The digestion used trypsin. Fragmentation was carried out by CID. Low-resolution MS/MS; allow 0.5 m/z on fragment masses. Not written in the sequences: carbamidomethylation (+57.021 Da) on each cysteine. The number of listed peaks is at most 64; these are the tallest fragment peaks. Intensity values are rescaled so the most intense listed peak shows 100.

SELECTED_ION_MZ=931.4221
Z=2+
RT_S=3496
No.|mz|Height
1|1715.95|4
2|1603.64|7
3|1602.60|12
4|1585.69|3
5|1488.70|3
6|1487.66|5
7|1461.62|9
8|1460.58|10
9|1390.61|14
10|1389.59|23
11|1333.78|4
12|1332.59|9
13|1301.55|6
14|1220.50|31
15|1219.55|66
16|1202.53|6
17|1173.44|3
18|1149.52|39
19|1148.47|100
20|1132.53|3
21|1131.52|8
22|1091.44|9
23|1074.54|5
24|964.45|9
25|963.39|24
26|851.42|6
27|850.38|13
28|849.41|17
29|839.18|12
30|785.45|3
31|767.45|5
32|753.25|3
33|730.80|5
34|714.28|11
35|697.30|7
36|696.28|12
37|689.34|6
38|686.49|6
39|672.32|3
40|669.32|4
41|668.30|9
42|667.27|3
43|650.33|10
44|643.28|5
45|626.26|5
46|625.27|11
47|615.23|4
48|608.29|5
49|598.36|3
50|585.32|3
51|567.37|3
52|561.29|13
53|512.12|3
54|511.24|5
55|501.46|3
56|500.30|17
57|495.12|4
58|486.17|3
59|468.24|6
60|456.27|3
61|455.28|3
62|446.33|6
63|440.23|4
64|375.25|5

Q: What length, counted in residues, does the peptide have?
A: A total of 18 residues.

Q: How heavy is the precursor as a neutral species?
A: Mass (neutral) 1860.830 Da, computed as (m/z − 1.00728) × 2.

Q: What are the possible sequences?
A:
1. GQSEAGLAGQNCQGEDLK [99%]

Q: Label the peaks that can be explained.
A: 375.25 = y3; 455.28 = b5-18; 456.27 = b5-17; 486.17 = y4-18; 561.29 = y5; 615.23 = a7; 625.27 = b7-18; 643.28 = b7; 672.32 = y6-17; 689.34 = y6; 696.28 = b8-18; 714.28 = b8; 730.80 = y14(2+); 753.25 = b9-18; 839.18 = y16(2+); 849.41 = y7; 963.39 = y8; 964.45 = y8 13C; 1091.44 = y9; 1131.52 = y10-17; 1132.53 = y10-17 13C; 1148.47 = y10; 1149.52 = y10 13C; 1173.44 = b12; 1202.53 = y11-17; 1219.55 = y11; 1220.50 = y11 13C; 1301.55 = b13; 1332.59 = y12; 1333.78 = y12 13C; 1389.59 = y13; 1390.61 = y13 13C; 1460.58 = y14; 1461.62 = y14 13C; 1487.66 = b15; 1488.70 = b15 13C; 1585.69 = b16-17; 1602.60 = b16; 1603.64 = b16 13C

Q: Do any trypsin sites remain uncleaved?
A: None present.